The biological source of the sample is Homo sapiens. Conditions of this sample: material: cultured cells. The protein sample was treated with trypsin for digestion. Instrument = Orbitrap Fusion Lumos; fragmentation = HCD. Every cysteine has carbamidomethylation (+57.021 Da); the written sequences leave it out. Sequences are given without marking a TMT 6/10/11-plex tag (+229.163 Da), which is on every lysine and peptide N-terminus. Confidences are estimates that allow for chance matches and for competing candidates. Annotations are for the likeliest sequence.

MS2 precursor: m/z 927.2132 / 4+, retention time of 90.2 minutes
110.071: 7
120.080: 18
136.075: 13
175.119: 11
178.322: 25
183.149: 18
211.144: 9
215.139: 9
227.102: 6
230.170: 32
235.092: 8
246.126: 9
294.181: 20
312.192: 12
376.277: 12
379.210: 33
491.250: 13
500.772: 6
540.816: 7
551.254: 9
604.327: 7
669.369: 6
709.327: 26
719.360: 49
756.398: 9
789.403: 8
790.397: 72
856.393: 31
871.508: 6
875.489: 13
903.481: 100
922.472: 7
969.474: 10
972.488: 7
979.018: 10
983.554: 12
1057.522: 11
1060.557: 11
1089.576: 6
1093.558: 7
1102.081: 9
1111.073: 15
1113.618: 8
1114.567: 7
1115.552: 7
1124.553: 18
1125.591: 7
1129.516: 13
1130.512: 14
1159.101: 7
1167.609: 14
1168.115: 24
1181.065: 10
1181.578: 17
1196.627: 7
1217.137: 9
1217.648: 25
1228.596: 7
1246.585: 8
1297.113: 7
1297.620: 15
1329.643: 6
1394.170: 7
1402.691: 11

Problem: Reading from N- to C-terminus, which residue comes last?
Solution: Arginine, i.e. R.

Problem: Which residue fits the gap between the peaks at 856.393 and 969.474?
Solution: Delta = 113.081; match: leucine or isoleucine (L/I) (residue mass 113.084).

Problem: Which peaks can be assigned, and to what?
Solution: 120.080 = immonium F; 175.119 = y(1)+; 183.149 = LP-CO internal; 211.144 = LP internal; 215.139 = LT internal; 230.170 = tag ion; 294.181 = PLT-H2O internal; 312.192 = PLT internal; 379.210 = y(3)+; 491.250 = b(2)+; 551.254 = y(5)+; 604.327 = b(3)+; 709.327 = y(7)+; 719.360 = b(4)+; 790.397 = b(5)+; 856.393 = y(8)+; 875.489 = a(6)+; 903.481 = b(6)+; 969.474 = y(9)+; 972.488 = y(15)++; 1060.557 = b(15)++; 1113.618 = b(8)+; 1115.552 = y(18)-NH3++; 1129.516 = y(10)+; 1130.512 = y(10)+ M+1; 1181.065 = y(19)++; 1228.596 = y(11)+; 1246.585 = y(20)++; 1297.113 = y(21)++; 1297.620 = y(21)++ M+1; 1329.643 = y(12)+

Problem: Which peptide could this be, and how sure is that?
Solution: TCIDALPLTMNSSEKQETVCIFGTGDFGR
Confidence: 99%

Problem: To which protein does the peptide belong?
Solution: Metalloreductase STEAP4 (STEAP4, Q687X5), residues 4 to 32.

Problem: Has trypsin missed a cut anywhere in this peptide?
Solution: 1 skipped, after K15.

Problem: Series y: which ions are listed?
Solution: y1, y3, y5, y7, y8, y9, y10, y11, y12, y15, y19, y20 and y21.